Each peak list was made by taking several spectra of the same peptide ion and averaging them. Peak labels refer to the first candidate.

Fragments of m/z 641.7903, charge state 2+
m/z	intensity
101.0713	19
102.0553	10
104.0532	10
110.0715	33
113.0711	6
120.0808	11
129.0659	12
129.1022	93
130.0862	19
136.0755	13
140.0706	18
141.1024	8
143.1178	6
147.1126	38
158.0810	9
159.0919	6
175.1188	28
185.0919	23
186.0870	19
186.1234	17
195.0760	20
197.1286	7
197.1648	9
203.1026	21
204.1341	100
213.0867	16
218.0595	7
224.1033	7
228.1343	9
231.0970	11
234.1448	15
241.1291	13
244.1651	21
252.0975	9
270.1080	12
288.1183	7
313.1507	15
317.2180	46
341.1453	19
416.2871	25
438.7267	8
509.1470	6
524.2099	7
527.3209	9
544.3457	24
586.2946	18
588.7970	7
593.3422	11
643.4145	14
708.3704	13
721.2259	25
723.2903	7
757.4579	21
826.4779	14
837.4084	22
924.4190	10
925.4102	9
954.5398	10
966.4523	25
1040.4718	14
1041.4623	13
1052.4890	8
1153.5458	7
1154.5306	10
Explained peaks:
175.1188 y1
593.3422 y5
708.3704 y6
837.4084 y7
966.4523 y8
129.0659 b2
186.0870 b3
101.0713 a2
102.0553 E immonium
104.0532 M immonium
136.0755 Y immonium
Sequence: GAGMEEDAYAIR
Certainty: 0.99
Lower-ranked matches: -
Formula: C53H83N15O20S
Theoretical neutral mass: 1281.5660 Da

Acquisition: Sample species: Escherichia coli. Fragmentation: HCD.